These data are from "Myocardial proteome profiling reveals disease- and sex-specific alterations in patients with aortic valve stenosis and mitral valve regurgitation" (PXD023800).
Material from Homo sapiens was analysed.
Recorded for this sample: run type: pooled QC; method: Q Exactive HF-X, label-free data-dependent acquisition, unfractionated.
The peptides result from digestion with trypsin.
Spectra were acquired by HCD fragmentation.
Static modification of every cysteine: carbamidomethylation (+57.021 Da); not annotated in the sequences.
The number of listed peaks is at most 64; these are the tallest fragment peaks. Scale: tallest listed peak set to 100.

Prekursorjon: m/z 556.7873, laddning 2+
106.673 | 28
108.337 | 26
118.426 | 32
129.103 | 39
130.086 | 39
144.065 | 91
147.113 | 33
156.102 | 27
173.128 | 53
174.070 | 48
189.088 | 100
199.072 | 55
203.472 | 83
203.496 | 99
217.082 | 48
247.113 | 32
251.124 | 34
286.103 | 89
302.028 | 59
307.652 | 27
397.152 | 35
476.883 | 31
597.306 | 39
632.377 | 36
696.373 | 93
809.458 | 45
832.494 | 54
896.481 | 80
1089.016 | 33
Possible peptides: {"DTSLVM(+15.99)LW(+3.99)K": "fairly confident, 90%"}
PTMs: oxidation on M6 and oxidation to kynurenine on W8
Molecular formula: C49H81N11O16S
Calculated mass: 1111.5583 Da
Bond coverage: 5 of 8
Organism: Homo sapiens
Neutral mass: 1111.560 Da
Identified fragments: 129.103: y1-H2O; 130.086: y1-NH3; 147.113: y1; 189.088: a2; 199.072: b2-H2O; 217.082: b2; 247.113: int VM(+15.99); 286.103: b3-H2O; 597.306: y4; 632.377: y5-CH4SO; 696.373: y5; 809.458: y6; 832.494: y7-CH4SO; 896.481: y7